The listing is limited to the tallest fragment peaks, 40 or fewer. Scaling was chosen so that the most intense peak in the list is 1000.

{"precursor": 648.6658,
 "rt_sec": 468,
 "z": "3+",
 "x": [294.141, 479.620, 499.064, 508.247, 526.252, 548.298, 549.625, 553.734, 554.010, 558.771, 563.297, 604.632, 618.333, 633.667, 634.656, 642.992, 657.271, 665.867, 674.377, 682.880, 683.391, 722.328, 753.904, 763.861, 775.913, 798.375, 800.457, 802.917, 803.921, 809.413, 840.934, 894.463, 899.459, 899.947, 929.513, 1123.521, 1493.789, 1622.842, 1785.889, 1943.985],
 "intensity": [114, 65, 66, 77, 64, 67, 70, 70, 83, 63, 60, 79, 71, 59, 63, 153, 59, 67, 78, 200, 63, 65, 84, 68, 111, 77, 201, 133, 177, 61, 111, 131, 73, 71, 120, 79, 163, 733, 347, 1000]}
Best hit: (+57.02)-TYEEGLKHEANNLQLK, probability 35% or TYEE(+57.02)GLKHEANNLQLK, probability 25% or TYEEGLKH(+57.02)EANNLQLK, probability 20% or other, probability 20%
Localization is not certain.
Fragment assignments under the best match: {"1943.985": "parent", "1622.842": "y_14", "1785.889": "y_15", "800.457": "y_7", "682.880": "y_12++", "1493.789": "y_13", "642.992": "parent-NH3+++", "802.917": "y_14-H2O++", "929.513": "y_8", "294.141": "a_2", "674.377": "y_12-NH3++", "508.247": "b_8++", "899.459": "b_15++", "722.328": "b_12++"}

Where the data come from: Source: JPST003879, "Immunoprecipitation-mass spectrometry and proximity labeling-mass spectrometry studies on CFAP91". Organism: Mus musculus. Experimental condition: method: nanoLC-MS/MS, timsTOF Pro. The enzyme used for digestion was trypsin.